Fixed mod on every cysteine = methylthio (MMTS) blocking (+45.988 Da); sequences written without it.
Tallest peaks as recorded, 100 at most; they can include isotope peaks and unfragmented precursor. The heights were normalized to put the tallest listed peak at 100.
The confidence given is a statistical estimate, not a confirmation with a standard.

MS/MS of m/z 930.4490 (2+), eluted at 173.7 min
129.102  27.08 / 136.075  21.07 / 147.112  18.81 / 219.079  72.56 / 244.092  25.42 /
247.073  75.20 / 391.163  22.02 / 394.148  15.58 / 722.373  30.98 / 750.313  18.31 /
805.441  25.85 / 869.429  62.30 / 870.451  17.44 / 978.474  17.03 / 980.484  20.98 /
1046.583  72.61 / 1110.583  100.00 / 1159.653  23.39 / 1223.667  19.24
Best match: DMFDQIIQFTDM[+15.9949]VIK, 99%
PTMs: oxidation on M12; Formula: C83H130N18O26S2; Theoretical neutral mass: 1858.8845 Da; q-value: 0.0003; Taxon: Saccharomyces cerevisiae; Measured neutral mass: 1858.883 Da; Order not shown by the fragments: D1-M2, D4-Q5, I7-Q8, T10-I14
Assignments: y1 = 147.112, y6 = 722.373, y7 = 869.429, y9 = 1110.583, y10 = 1223.667, b2 = 247.073, b3 = 394.148, b6 = 750.313, y1-H2O = 129.102, y7-CH4SO = 805.441, y8-NH3 = 980.484, y9-CH4SO = 1046.583, a2 = 219.079, int DQ = 244.092, int FDQ = 391.163

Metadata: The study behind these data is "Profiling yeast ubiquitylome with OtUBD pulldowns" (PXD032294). The sample derives from Saccharomyces cerevisiae. The sample: material: whole cell lysate, affinity pulldown eluate; medium: YPD; time: mid-exponential phase. Digestion: trypsin. Instrument for these spectra: Q Exactive.